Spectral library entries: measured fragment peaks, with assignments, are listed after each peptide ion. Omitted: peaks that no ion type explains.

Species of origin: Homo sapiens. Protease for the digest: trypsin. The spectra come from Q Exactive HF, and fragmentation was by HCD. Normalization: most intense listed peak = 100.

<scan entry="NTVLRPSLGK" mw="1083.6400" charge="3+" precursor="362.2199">
<Mz>204.134 129.102 385.748 147.113 130.086 315.166 186.124 435.282 329.206 188.103 501.303 770.488 216.098 187.108</Mz>
<RelativeIntensity>100 78 63 47 42 36 22 21 14 12 11 10 7 7</RelativeIntensity>
<annotation>"y2" "y1-H2O" "y7 2+" "y1" "y1-NH3" "b3" "y2-H2O" "y8 2+" "y6 2+" "a2" "y5" "y7" "b2" "y2-NH3"</annotation>
</scan>
Conf.: very strong